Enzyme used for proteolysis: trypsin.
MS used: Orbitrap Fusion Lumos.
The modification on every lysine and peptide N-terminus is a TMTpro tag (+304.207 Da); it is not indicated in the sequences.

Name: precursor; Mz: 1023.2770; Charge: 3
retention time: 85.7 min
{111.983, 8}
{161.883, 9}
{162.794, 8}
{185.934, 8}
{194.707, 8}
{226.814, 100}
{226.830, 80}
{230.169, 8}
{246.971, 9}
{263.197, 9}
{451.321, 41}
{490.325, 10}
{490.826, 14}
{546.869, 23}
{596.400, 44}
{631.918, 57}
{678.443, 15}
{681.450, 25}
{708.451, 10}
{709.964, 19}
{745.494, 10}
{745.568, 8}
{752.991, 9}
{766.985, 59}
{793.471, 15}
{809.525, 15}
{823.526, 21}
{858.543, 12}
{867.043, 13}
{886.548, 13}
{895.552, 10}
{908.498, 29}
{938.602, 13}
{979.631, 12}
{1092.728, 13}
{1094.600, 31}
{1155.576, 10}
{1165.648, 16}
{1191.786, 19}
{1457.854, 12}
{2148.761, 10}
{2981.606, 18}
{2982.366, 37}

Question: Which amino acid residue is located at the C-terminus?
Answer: K = lysine.

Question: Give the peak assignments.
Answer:
451.321: y1+ +K
678.443: y3+ +QV
793.471: y4+ +D
908.498: y5+ +D
1094.600: y7+ +SV
979.631: b3+ +EKI
490.325: b3++
1092.728: b4+ +L
546.869: b4++
1191.786: b5+ +V
596.400: b5++
631.918: b6++ +A
681.450: b7++ +V
709.964: b8++ +G
766.985: b9++ +N
823.526: b10++ +I
867.043: b11++ +S
895.552: b12++ +G
886.548: b12-H2O++

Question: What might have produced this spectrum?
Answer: EKILVAVGNISGIASVDDQVK, probability 0.99

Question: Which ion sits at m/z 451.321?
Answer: m/z 451.321 is identified as y1+, representing the last residue (K), charge 1+.

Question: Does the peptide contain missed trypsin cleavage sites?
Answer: The enzyme failed to cut after K2, giving a count of 1.

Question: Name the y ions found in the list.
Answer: y1, y3, y4, y5 and y7.

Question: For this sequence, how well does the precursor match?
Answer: theoretical_mz=1023.2776; error=-0.6 ppm.